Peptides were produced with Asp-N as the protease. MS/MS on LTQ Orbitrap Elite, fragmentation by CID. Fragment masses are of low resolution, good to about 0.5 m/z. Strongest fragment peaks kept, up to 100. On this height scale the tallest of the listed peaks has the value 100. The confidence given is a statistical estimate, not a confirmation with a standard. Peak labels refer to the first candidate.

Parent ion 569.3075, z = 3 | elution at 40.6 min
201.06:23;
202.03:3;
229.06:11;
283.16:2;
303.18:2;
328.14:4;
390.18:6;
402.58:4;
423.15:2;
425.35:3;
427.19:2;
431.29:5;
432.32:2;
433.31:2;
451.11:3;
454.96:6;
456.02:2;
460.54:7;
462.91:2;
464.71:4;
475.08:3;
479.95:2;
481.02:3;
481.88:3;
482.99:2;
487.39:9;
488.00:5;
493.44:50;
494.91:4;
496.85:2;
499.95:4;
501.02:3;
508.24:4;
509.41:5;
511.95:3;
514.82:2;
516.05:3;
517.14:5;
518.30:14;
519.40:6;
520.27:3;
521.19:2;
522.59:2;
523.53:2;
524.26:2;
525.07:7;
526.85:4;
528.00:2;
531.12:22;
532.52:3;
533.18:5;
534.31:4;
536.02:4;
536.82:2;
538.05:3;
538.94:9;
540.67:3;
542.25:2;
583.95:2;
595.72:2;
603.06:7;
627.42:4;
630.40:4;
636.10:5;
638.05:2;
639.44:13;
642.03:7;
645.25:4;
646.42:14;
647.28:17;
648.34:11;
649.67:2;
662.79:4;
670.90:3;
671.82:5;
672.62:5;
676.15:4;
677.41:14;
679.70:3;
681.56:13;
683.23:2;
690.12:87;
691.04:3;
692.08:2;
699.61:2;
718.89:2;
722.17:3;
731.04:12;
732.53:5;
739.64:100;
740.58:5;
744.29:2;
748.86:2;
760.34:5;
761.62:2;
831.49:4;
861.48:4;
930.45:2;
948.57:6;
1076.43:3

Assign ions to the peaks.
303.18 [y2 +QR] | 390.18 [y3 +S] | 518.30 [y4 +Q] | 647.28 [y5 +E] | 760.34 [y6 +I] | 861.48 [y7 +T] | 538.94 [y9^2+ +KS] | 646.42 [y11^2+ +SK] | 690.12 [y12^2+ +S] | 739.64 [y13^2+ +V] | 493.44 [y13^3+] | 531.12 [y14^3+ +I] | 229.06 [b2 +DI] | 328.14 [b3 +V] | 630.40 [b6 +SSK] | 487.39 [y13-18^3+] | 201.06 [a2] | 519.40 [y4 isotope]

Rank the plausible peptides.
1) DIVSSKKSTIEQSQR (near certain, 99%)

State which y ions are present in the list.
y2, y3, y4, y5, y6, y7, y9, y11, y12, y13 and y14.